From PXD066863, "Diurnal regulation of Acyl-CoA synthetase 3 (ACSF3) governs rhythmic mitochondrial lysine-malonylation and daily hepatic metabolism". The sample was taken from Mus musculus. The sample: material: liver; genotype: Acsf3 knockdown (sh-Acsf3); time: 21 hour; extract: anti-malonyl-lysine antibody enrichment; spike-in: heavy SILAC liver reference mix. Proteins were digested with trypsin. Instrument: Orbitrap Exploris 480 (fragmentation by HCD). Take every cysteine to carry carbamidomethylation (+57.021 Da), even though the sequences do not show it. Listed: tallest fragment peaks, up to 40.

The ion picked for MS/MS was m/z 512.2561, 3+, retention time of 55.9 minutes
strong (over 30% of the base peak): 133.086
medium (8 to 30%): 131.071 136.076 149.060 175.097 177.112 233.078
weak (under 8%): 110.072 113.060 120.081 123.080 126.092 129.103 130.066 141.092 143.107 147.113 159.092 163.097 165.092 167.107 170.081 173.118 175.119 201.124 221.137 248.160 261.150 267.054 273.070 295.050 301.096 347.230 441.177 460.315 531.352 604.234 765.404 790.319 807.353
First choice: STHDYWK(mal)ALVTK
Match confidence: firm, 99%
Competing matches: none
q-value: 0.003 | Protein: Inorganic pyrophosphatase (Ppa1, Q9D819) | Protein positions: 222-233 | Stretches of unproven order: S1-D4
Explained peaks:
mz,ion
147.113,y1
248.160,y2
347.230,y3
460.315,y4
531.352,y5
441.177,b4
604.234,b5
790.319,b6
129.103,y1-H2O
110.072,H immonium
136.076,Y immonium
159.092,W immonium